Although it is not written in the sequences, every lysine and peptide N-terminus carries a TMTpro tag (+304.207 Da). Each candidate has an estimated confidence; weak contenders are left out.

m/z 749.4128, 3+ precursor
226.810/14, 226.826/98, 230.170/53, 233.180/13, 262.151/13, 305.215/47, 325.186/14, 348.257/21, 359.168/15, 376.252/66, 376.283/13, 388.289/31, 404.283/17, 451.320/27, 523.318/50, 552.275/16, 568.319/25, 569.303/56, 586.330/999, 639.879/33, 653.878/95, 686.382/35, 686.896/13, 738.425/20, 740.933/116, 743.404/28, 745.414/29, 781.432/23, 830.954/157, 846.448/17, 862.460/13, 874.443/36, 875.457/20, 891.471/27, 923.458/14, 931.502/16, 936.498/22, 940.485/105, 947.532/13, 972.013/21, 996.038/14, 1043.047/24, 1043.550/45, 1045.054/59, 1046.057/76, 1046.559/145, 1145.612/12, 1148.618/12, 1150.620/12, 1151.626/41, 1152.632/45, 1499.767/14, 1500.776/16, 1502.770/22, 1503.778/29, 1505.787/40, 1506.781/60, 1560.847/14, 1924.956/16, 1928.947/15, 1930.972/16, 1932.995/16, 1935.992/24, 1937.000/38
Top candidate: AFYGMKPAADPLNSR (near certain)
Modifications: only the fixed ones; Precursor error: -0.4 ppm; From protein: CheW2 protein (cheW2, Q6MJF0); Organism: Bdellovibrio bacteriovorus; Order not shown by the fragments: P7-D10, P11-N13, S14-R15
What each peak is:
586.330	y5
830.954	b10^2
940.485	y9
653.878	b6^2
376.252	b1
569.303	y5-17
523.318	b2
305.215	tag ion
874.443	b5
686.382	b3
743.404	b4
568.319	y5-18
348.257	a1
846.448	a5
359.168	y3-17
325.186	PLN internal
923.458	y9-17
1560.847	y12
686.896	y10^2
862.460	y13^2
262.151	y2

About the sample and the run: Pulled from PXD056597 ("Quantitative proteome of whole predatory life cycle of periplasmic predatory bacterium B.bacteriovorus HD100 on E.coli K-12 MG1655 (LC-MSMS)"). Sample: Bdellovibrio bacteriovorus HD100. Experimental condition: strain: HD100 and K-12 MG1655; material: cell pellet; genotype: wild type; medium: Ca/HEPES buffer. The protease here was trypsin. Spectra were acquired on Orbitrap Fusion Lumos.